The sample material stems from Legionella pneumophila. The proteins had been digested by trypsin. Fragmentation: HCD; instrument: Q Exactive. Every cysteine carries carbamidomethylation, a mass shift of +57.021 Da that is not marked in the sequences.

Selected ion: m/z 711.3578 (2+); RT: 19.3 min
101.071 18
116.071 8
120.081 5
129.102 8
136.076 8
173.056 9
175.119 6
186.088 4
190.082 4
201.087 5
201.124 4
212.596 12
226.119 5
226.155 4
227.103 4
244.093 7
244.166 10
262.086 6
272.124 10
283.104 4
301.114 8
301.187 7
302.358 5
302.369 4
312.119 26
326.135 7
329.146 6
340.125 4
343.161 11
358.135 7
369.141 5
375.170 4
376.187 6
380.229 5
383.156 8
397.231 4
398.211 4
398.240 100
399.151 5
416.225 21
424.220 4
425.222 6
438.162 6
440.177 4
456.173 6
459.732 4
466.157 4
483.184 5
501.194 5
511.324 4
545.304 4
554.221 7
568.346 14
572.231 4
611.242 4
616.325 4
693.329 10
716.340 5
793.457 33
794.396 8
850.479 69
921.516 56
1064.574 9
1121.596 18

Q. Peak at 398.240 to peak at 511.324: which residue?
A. Observed 113.084, residue mass 113.084, matched to leucine or isoleucine (L/I).

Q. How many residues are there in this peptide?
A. 15 amino acid residues.

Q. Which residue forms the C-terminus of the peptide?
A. K = lysine.

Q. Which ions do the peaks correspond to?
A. 244.166 = y_2 +PK | 301.187 = y_3 +G | 398.240 = y_4 +P | 511.324 = y_5 +L | 568.346 = y_6 +G | 793.457 = y_8 +PQ | 397.231 = y_8++ | 850.479 = y_9 +G | 921.516 = y_10 +A | 501.194 = b_5 | 572.231 = b_6 +A | 129.102 = y_1-H2O | 226.155 = y_2-H2O | 380.229 = y_4-H2O | 483.184 = b_5-H2O | 554.221 = b_6-H2O | 611.242 = b_7-H2O | 186.088 = internal QG | 201.087 = internal EA | 226.119 = internal PQ | 101.071 = Q immonium

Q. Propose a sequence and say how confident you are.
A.
  GEQGEAGPQGLPGPK, high

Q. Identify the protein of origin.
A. HbP1 (lhpb1, E7BLH9), residues 153 to 167.

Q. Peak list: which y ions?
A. y2, y3, y4, y5, y6, y8, y9 and y10.

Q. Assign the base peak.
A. m/z 398.240 is y_4: the last 4 residues (PGPK), charge 1+.

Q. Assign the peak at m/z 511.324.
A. m/z 511.324 is due to y_5, that is, the last 5 residues (LPGPK), charge 1+.